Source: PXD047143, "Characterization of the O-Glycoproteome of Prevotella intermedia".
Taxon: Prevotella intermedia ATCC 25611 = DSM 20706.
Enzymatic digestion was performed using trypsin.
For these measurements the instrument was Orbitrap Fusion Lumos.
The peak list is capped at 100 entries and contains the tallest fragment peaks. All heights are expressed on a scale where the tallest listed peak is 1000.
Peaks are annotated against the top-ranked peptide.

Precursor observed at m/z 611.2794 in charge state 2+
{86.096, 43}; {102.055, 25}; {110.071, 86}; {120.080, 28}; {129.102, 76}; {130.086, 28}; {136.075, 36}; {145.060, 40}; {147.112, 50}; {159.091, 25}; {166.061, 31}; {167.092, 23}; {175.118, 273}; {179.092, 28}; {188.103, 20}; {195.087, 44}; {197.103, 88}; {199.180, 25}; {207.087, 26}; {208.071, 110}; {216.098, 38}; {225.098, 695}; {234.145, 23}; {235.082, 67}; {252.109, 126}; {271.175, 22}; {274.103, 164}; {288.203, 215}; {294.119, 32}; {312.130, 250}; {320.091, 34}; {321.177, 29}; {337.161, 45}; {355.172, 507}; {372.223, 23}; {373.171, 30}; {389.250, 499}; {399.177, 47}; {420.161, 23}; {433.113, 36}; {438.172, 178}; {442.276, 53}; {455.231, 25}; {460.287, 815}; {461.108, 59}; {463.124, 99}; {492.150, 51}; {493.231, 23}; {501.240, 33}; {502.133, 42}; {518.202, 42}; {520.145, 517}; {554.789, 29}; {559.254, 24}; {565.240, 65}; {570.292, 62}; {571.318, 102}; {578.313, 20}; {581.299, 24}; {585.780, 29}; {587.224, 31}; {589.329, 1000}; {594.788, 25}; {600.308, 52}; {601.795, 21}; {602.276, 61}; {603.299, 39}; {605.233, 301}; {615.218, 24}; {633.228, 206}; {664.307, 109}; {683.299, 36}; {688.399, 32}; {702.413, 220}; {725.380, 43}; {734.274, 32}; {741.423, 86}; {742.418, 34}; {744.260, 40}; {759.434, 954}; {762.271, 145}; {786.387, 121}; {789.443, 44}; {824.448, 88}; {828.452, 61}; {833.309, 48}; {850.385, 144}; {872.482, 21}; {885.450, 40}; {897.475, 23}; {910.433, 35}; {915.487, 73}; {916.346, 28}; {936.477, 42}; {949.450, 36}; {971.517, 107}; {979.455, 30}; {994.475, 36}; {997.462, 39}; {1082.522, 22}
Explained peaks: Imm-L/I = 86.096, Imm-E = 102.055, Imm-H = 110.071, y1 = 175.118, a2 = 197.103, b2-H2O = 207.087, b2 = 225.098, y2-NH3 = 271.175, y2 = 288.203, b3-H2O = 294.119, b3 = 312.130, y3-NH3 = 372.223, y3 = 389.250, int(HSC(+47.98)G) = 433.113, y4-H2O = 442.276, y4 = 460.287, b4 = 463.124, a5 = 492.150, b5-H2O = 502.133, b5 = 520.145, y10-NH3 2+ = 559.254, y5-H2O = 571.318, y5 = 589.329, p-H2O 2+ = 602.276, a6 = 605.233, b6-H2O = 615.218, b6 = 633.228, y6 = 702.413, a7 = 734.274, y7-H2O = 741.423, b7-H2O = 744.260, y7 = 759.434, b7 = 762.271, b8 = 833.309, y8 = 910.433, b9-H2O = 916.346, y9-H2O = 979.455, y9 = 997.462
Assignment: SHSC(+47.98)GLEATLR
Estimated confidence: highly likely, 90%
PTMs: trioxidation on C4
Mass error: -1.1 ppm
Explained intensity: 67%
Bonds covered: 9 of 10
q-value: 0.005
Measured neutral mass: 1220.544 Da